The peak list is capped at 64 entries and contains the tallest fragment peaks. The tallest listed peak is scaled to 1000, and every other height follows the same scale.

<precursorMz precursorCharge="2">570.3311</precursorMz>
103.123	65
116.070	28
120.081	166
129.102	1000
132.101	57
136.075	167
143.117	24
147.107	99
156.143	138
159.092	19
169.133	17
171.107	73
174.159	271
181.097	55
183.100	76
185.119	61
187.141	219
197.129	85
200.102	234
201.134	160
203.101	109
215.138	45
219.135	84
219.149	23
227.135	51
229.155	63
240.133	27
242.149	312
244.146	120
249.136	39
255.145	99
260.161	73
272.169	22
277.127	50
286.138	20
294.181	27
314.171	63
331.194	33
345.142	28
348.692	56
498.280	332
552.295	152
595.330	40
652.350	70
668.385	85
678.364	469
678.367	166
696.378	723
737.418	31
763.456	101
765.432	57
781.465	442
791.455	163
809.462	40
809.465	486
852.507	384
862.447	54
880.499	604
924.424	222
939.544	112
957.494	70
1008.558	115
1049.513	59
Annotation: y1 +I (132.101), y2 +Q (260.161), y3 +A (331.194), b6 (498.280), b7 +P (595.330), b8 +T (696.378), b8++ (348.692), b9 +I (809.462), b10 +A (880.499), b11 +Q (1008.558), y2-H2O (242.149), y3-NH3 (314.171), b8-H2O (678.367), b9-H2O (791.455), a8 (668.385), a9 (781.465), a10 (852.507)
ID: RGGVGAPTIAQI
Confidence in the match: 99%
Calculated mass: 1138.6459 Da | Mass error: +1.6 ppm | Matched intensity: 40% | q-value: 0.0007 | Stretches of unproven order: R1-A6

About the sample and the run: The digestion used trypsin.